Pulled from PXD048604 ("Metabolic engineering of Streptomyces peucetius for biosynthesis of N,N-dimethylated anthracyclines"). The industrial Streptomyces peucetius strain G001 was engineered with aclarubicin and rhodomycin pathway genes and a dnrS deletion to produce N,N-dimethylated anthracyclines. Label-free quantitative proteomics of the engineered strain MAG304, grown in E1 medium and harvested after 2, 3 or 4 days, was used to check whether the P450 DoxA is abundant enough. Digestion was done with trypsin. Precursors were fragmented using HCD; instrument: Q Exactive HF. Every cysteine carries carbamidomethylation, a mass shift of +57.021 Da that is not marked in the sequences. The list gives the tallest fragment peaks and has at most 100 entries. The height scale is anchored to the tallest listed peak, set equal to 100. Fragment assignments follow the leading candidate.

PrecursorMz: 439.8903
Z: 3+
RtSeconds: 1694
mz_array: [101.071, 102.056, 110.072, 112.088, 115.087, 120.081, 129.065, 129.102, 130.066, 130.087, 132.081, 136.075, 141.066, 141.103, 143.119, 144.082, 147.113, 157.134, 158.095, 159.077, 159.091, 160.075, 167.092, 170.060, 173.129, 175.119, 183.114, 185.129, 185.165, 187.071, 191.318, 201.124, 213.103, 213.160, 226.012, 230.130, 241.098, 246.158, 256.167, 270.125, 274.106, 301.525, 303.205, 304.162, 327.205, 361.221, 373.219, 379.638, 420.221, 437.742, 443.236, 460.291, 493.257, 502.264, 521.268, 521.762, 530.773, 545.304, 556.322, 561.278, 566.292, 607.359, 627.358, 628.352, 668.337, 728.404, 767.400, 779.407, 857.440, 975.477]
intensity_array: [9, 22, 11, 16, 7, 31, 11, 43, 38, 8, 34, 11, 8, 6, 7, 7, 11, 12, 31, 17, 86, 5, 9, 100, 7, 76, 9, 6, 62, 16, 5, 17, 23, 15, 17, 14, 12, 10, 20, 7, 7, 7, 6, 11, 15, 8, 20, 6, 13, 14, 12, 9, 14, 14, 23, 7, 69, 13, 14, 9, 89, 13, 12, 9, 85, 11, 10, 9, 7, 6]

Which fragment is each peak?
y1 +R at 175.119 | y2 +E at 304.162 | y6^2+ at 373.219 | y7^2+ +E at 437.742 | y8^2+ +E at 502.264 | y9^2+ +G at 530.773 | y10^2+ +A at 566.292 | y1-NH3 at 158.095 | y3-NH3 at 443.236 | y4-NH3 at 556.322 | y5-NH3 at 627.358 | y6-NH3 at 728.404 | y8-H2O^2+ at 493.257 | a2 at 230.130 | imm. E at 102.056 | imm. R-NH3 at 112.088 | imm. W at 159.091

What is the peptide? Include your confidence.
WAGEETALRER
Estimated confidence: 0.99